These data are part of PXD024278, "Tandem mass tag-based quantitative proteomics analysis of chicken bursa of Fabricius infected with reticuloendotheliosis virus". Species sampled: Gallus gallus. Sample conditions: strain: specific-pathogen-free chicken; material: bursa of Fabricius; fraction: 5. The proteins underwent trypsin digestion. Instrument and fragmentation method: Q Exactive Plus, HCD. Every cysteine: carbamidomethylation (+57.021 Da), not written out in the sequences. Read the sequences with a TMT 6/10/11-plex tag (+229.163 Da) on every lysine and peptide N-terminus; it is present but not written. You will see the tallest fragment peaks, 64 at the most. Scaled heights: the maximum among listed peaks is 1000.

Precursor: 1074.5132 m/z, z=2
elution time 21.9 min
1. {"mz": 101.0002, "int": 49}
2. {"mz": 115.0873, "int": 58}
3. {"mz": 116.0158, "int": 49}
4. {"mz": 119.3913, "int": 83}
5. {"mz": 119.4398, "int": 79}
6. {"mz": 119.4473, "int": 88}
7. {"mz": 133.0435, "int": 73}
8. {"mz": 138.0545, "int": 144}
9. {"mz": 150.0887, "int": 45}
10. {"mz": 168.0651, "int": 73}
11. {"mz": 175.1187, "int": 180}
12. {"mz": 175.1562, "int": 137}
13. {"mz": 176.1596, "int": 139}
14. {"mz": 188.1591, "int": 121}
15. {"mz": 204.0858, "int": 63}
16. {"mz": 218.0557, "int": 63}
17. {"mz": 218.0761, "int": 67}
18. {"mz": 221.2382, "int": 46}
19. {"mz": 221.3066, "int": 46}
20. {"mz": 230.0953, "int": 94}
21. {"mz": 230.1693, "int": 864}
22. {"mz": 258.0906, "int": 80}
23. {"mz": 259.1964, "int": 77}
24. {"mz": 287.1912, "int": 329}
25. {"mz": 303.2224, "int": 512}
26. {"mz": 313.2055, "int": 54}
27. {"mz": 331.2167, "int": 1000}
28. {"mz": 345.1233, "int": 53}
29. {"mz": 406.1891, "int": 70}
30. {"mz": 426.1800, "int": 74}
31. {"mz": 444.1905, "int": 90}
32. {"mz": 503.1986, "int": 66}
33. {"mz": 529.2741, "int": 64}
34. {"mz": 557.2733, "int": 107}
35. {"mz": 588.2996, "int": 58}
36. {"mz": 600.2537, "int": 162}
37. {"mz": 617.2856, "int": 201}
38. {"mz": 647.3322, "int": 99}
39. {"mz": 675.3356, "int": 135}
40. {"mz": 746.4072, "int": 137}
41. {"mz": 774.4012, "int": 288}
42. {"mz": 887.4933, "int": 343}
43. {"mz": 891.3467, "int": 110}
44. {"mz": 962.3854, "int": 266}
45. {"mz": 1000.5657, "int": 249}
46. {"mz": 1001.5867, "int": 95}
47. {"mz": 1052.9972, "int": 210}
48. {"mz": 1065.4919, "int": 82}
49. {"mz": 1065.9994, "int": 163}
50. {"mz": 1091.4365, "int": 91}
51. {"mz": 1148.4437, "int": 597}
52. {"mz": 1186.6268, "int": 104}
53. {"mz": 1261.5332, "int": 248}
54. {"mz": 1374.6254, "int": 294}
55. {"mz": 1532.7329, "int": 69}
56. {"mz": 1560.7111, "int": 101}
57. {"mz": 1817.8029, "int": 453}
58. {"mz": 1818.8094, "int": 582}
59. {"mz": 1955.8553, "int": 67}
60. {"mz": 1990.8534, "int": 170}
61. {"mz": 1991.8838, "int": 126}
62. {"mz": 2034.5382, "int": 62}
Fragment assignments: 133.0435 [Imm-C(cam)]; 175.1187 [y1]; 230.0953 [internal PC-CO]; 230.1693 [cleaved tag]; 258.0906 [internal PC]; 303.2224 [a1]; 331.2167 [b1]; 345.1233 [internal PCS]; 406.1891 [y3]; 444.1905 [internal PCSV]; 503.1986 [y4-NH3]; 557.2733 [internal PCSVL]; 588.2996 [b3]; 600.2537 [y5-NH3]; 617.2856 [y5]; 647.3322 [a4]; 675.3356 [b4]; 746.4072 [a5]; 774.4012 [b5]; 887.4933 [b6]; 891.3467 [y7]; 962.3854 [y8]; 1000.5657 [b7]; 1065.4919 [parent-H2O^2]; 1065.9994 [parent-NH3^2]; 1091.4365 [y9]; 1148.4437 [y10]; 1186.6268 [b9]; 1261.5332 [y11]; 1374.6254 [y12]; 1560.7111 [y14]; 1817.8029 [y16]; 1818.8094 [y16 iso1]
Likeliest peptide: TPCSVLIGEACNPNACR [0.99]
Mods: only the fixed ones
Calculated mass: 2147.0125 Da
Precursor error: -0.3 ppm
Explained intensity: 74%
Order not shown by the fragments: P2-C3, C11-N12, P13-N14, A15-C16